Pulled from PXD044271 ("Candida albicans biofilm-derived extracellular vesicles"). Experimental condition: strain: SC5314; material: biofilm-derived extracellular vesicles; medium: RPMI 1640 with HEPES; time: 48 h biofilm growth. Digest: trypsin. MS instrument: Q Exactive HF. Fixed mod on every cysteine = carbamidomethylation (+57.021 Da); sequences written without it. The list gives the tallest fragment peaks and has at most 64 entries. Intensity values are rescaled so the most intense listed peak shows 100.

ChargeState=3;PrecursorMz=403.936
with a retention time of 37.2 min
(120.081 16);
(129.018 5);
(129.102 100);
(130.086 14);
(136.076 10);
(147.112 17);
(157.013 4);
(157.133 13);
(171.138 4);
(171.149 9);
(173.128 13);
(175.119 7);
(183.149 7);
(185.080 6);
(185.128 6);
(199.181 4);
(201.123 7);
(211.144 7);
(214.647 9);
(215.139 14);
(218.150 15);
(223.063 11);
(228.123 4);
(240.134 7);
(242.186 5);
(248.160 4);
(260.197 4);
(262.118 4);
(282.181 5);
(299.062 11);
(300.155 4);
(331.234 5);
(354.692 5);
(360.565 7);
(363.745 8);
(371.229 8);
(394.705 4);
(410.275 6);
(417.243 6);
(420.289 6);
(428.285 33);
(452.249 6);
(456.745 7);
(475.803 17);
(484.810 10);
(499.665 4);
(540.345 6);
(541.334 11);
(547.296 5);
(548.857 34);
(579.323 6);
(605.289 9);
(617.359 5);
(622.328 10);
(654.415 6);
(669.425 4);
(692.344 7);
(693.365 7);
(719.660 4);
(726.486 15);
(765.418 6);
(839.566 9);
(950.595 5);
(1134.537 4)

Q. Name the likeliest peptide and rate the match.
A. LKELGLKPLAK
Reliability: confident

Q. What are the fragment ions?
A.
129.102  y1-H2O
130.086  y1-NH3
147.112  y1
201.123  y2-NH3
214.647  y4++
218.150  y2
242.186  b2
282.181  internal PLA
300.155  internal ELG
331.234  y3
363.745  y7++
371.229  b3
410.275  y4-H2O
420.289  y8++
428.285  y4
475.803  y9-H2O++
484.810  y9++
540.345  y10-NH3++
541.334  b5
548.857  y10++
654.415  b6
726.486  y7
839.566  y8
950.595  y9-H2O

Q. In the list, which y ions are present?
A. y1, y2, y3, y4, y7, y8, y9 and y10.